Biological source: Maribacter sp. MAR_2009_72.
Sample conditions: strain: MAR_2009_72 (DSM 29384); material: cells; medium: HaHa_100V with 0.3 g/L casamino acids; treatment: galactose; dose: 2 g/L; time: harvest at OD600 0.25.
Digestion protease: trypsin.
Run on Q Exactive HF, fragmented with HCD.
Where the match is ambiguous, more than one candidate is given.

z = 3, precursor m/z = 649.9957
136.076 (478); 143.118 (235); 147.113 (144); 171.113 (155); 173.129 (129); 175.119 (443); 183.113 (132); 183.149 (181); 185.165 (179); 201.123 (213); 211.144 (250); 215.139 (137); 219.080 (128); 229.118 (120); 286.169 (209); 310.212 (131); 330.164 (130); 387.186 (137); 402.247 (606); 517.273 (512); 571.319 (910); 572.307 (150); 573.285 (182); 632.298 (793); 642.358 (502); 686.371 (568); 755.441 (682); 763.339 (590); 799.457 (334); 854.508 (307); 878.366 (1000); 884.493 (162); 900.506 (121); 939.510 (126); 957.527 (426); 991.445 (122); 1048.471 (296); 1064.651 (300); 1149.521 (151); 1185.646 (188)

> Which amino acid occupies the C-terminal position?
Residue: arginine (R).

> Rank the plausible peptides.
* KSIEDILTGLDMDN(deam)GAVR, probability 0.99

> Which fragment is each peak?
y8 878.366
y6 632.298
y4 402.247
y7 763.339
b6 686.371
y5 517.273
y1 175.119
b9 957.527
b7 799.457
y10 1048.471
int. GL-CO 143.118
int. SI 201.123
b11 1185.646
b5 573.285
int. GL 171.113
y11 1149.521
int. TGLD 387.186
int. LT 215.139
int. SI-H2O 183.113
int. SIE 330.164
int. SI-CO 173.129
b9-H2O 939.510
y9 991.445
b8 900.506
int. DI 229.118

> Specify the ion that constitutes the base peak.
Peak m/z 878.366 -> y8: the last 8 residues (DMDNGAVR), charge 1+.

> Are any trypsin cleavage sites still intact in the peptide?
Cleavage was missed after K1, for a total of 1.